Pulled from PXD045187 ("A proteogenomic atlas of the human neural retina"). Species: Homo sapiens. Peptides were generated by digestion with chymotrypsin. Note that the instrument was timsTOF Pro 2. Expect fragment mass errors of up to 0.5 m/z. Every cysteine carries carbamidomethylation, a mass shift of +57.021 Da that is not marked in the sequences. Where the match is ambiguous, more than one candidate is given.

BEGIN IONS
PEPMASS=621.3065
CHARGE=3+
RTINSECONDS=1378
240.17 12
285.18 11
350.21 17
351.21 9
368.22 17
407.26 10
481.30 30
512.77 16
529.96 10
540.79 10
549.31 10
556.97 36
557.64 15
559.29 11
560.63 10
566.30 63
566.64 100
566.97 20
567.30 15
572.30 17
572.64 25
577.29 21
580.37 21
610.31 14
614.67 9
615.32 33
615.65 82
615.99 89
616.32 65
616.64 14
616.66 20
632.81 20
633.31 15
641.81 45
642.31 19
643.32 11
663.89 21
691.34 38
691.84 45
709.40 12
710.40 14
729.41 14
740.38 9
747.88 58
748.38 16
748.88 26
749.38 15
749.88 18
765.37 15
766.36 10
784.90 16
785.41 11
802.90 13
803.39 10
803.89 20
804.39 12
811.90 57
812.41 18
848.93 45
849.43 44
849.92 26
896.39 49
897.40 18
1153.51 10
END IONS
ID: (-17.03)-QKQLVEEKMERDAQF, secure
PTMs: cyclisation to pyroglutamate on the N-terminus
Calculated mass: 1860.9040 Da
Mass error: -3.4 ppm
Cleavages seen: 10 of 14
From protein: Complexin-3 (CPLX3, Q8WVH0)
Position in protein: 48-62
Taxon: Homo sapiens
Observed mass: 1860.898 Da
Order not shown by the fragments: Q1-K2, E10-A13
Fragment assignments: b2 = 240.17 | b3-18 = 350.21 | b3 = 368.22 | b4 = 481.30 | y8^2+ = 512.77 | b9^2+ = 549.31 | b14^3+ = 566.64 | y9^2+ = 577.29 | b5 = 580.37 | parent-18^3+ = 615.65 | y10^2+ = 641.81 | y11^2+ = 691.34 | b6 = 709.40 | b12-18^2+ = 740.38 | y12^2+ = 747.88 | y6 = 765.37 | y6 isotope = 766.36 | b13^2+ = 784.90 | y13^2+ = 811.90 | b14^2+ = 848.93 | y7 = 896.39 | y7 isotope = 897.40 | y9 = 1153.51